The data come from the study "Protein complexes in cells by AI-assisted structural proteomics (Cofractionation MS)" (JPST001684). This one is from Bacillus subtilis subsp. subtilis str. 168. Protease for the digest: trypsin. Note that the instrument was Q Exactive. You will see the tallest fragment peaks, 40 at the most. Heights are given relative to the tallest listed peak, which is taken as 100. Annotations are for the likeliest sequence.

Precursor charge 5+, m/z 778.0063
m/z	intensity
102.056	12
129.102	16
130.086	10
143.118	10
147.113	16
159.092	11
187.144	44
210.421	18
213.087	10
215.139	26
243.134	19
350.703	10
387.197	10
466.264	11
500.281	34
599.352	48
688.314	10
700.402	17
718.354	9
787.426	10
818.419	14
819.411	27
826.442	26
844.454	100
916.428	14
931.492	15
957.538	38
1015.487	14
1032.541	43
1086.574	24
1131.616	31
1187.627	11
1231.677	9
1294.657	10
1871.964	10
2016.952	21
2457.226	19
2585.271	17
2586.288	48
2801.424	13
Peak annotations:
102.056 immonium E
129.102 y(1)-18
130.086 y(1)-17
147.113 y(1)
187.144 internal TI-28
215.139 internal TI
243.134 internal EI
350.703 b(6)^2
387.197 b(3)
466.264 y(4)
500.281 b(4)
599.352 b(5)
700.402 b(6)
787.426 b(7)
818.419 y(7)
826.442 b(8)-18
844.454 b(8)
931.492 y(8)
957.538 b(9)
1032.541 y(9)
1086.574 b(10)
1131.616 y(10)
1187.627 b(11)
1871.964 y(16)
2457.226 y(21)
2586.288 y(22)
Peptide: RTEIVTSGLETIEDEDLIERENIVVTLTHNGYVK
Conf.: 99%
Other possibilities: -
Formula: C168H277N45O60; Theoretical neutral mass: 3885.0007 Da; Precursor error: -1.4 ppm; Share of listed intensity explained: 77%; Backbone bonds with an ion: 18 of 33; Neutral mass: 3884.995 Da